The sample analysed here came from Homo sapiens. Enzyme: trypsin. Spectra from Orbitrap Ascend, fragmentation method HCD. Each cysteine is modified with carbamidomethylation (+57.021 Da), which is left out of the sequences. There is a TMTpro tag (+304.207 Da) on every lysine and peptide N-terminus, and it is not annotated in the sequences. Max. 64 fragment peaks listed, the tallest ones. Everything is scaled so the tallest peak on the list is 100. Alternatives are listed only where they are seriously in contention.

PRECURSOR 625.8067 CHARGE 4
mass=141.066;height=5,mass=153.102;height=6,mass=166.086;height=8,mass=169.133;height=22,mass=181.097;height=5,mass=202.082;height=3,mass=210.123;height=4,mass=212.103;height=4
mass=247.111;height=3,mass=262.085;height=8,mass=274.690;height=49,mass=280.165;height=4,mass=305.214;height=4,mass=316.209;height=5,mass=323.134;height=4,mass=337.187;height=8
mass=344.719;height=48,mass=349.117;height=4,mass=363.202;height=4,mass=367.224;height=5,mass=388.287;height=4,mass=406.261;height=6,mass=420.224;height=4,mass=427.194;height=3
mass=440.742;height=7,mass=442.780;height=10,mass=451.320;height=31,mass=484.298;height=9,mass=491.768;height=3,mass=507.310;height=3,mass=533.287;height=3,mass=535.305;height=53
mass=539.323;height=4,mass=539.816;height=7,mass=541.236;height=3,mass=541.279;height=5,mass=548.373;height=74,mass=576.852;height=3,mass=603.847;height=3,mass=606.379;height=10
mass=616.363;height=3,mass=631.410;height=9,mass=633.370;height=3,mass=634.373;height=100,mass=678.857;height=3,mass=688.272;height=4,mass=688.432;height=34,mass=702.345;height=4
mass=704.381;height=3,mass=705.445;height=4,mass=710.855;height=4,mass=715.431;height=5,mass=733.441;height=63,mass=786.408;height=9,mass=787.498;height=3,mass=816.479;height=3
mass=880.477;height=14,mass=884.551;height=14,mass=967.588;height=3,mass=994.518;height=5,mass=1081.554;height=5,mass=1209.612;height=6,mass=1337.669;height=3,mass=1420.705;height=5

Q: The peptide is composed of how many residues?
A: Length: 16 residues.

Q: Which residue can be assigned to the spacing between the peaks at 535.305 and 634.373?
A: That is a gap of 99.068, so it matches valine (V) (residue mass 99.068).

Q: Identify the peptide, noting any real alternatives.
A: TEVVM(ox)NSQQT(ph)PVGT(ph)PK
Estimated confidence: confident

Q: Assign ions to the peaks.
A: 451.320 -> y1; 548.373 -> y2; 274.690 -> y2²⁺; 786.408 -> y4; 491.768 -> y6²⁺; 406.261 -> b1; 535.305 -> b2; 634.373 -> b3; 733.441 -> b4; 880.477 -> b5; 994.518 -> b6; 1081.554 -> b7; 1209.612 -> b8; 1337.669 -> b9; 631.410 -> y3-H3PO4; 316.209 -> y3-H3PO4²⁺; 688.432 -> y4-H3PO4; 344.719 -> y4-H3PO4²⁺; 787.498 -> y5-H3PO4; 884.551 -> y6-H3PO4; 442.780 -> y6-H3PO4²⁺; 533.287 -> y7-H3PO4²⁺; 616.363 -> b3-H2O; 715.431 -> b4-H2O; 816.479 -> b5-CH4SO; 1420.705 -> b10-H3PO4; 507.310 -> a2; 606.379 -> a3; 705.445 -> a4; 202.082 -> int NS; 247.111 -> int VM(ox); 262.085 -> int M(ox)N; 349.117 -> int M(ox)NS; 305.214 -> intact tag